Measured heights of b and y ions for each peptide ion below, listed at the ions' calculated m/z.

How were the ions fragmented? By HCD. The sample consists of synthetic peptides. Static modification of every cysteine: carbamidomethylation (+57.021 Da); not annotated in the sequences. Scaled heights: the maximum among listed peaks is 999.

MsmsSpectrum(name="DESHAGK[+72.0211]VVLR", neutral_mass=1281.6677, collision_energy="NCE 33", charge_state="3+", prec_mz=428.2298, msms={
    175.119: (733, "y1"),
    194.139: (21, "y3²⁺"),
    243.674: (22, "y4²⁺"),
    245.077: (90, "b2"),
    288.203: (544, "y2"),
    343.732: (23, "y5²⁺"),
    387.271: (999, "y3"),
    469.168: (124, "b4"),
    476.290: (176, "y8²⁺"),
    486.340: (645, "y4"),
    519.806: (132, "y9²⁺"),
    540.205: (196, "b5"),
    597.226: (149, "b6"),
    686.456: (65, "y5"),
    743.477: (296, "y6"),
    797.342: (191, "b7"),
    814.515: (638, "y7"),
    896.411: (28, "b8")
})

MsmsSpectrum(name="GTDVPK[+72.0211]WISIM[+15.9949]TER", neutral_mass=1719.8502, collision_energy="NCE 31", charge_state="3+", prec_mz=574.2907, msms={
    175.119: (551, "y1"),
    274.103: (603, "b3"),
    304.162: (56, "y2"),
    333.168: (113, "y5²⁺"),
    373.172: (311, "b4"),
    376.684: (36, "y6²⁺"),
    405.209: (239, "y3"),
    428.714: (21, "b7²⁺"),
    433.226: (40, "y7²⁺"),
    470.225: (42, "b5"),
    485.256: (88, "b8²⁺"),
    552.245: (500, "y4"),
    626.324: (50, "y9²⁺"),
    665.329: (178, "y5"),
    670.341: (114, "b6"),
    674.850: (628, "y10²⁺"),
    709.355: (144, "b12²⁺"),
    752.361: (999, "y6"),
    856.420: (103, "b7"),
    865.445: (137, "y7"),
    1051.524: (241, "y8"),
    1056.536: (24, "b9"),
    1348.693: (6, "y10")
})

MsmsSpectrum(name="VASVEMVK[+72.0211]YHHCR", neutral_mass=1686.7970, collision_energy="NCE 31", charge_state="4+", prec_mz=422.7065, msms={
    171.113: (150, "b2"),
    175.119: (999, "y1"),
    258.145: (159, "b3"),
    357.213: (47, "b4"),
    451.892: (3, "b11³⁺"),
    472.209: (3, "y3"),
    486.256: (56, "b5"),
    540.276: (7, "b9²⁺"),
    601.781: (23, "y8²⁺")
})

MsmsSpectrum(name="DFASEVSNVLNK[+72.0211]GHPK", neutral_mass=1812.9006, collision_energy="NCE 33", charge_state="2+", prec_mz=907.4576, msms={
    147.113: (72, "y1"),
    244.166: (341, "y2"),
    263.103: (695, "b2"),
    334.140: (390, "b3"),
    381.224: (116, "y3"),
    421.172: (133, "b4"),
    438.246: (186, "y4"),
    482.782: (14, "y8²⁺"),
    539.804: (21, "y9²⁺"),
    550.214: (134, "b5"),
    583.320: (34, "y10²⁺"),
    632.854: (57, "y11²⁺"),
    638.362: (181, "y5"),
    649.283: (68, "b6"),
    697.375: (16, "y12²⁺"),
    740.891: (42, "y13²⁺"),
    752.405: (366, "y6"),
    776.410: (20, "y14²⁺"),
    850.358: (22, "b8"),
    865.489: (573, "y7"),
    949.426: (86, "b9"),
    964.557: (226, "y8"),
    1078.600: (327, "y9"),
    1165.632: (999, "y10"),
    1264.701: (449, "y11"),
    1393.743: (167, "y12"),
    1480.775: (198, "y13"),
    1551.812: (55, "y14"),
    1570.750: (16, "b14")
})

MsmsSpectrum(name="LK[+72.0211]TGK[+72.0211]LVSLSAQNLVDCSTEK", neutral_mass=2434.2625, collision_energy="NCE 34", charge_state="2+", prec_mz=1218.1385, msms={
    147.113: (218, "y1"),
    314.207: (999, "b2"),
    415.255: (365, "b3"),
    464.235: (178, "y4"),
    472.277: (695, "b4"),
    672.393: (407, "b5"),
    785.477: (176, "b6"),
    884.545: (172, "b7")
})

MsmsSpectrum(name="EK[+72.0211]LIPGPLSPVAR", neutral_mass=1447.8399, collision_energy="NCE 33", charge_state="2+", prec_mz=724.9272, msms={
    175.119: (55, "y1"),
    330.166: (244, "b2"),
    370.227: (17, "y7²⁺"),
    442.277: (20, "y4"),
    443.250: (277, "b3"),
    447.264: (40, "y9²⁺"),
    529.309: (16, "y5"),
    556.334: (17, "b4"),
    642.393: (6, "y6"),
    739.446: (27, "y7"),
    796.468: (45, "y8"),
    893.520: (999, "y9"),
    1006.604: (70, "y10"),
    1119.688: (72, "y11")
})